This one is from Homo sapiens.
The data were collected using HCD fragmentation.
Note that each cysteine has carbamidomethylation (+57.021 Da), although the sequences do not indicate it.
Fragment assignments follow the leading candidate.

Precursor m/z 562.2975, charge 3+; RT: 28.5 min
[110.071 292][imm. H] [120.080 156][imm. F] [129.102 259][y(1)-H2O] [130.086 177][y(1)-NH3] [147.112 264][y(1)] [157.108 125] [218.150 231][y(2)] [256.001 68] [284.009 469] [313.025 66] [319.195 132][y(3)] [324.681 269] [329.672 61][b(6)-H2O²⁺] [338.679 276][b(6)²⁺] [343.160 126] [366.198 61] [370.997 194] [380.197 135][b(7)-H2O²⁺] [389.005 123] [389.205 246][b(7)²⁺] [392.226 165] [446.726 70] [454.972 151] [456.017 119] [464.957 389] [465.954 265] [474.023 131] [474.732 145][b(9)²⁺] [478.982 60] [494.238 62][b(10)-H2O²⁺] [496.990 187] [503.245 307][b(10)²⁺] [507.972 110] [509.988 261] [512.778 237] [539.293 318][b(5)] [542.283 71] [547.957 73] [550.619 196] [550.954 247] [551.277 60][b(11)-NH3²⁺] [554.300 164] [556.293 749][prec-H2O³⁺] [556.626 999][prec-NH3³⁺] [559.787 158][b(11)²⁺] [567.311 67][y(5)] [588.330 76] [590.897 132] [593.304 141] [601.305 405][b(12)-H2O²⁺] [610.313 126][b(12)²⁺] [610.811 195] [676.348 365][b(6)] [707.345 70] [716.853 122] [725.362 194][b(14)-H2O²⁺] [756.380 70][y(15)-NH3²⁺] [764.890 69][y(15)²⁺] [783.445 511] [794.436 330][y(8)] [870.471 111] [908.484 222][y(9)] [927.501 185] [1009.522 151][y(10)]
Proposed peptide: RPPSTHTNGGLTFTAK (confidence 0.99)
Error: +0.8 ppm
Share of listed intensity explained: 54%
Protein match: Endonuclease/exonuclease/phosphatase family domain-containing protein 1 (EEPD1, Q7L9B9)
Species: Homo sapiens
Precursor neutral mass: 1683.871 Da
Order taken from the database: P2-T5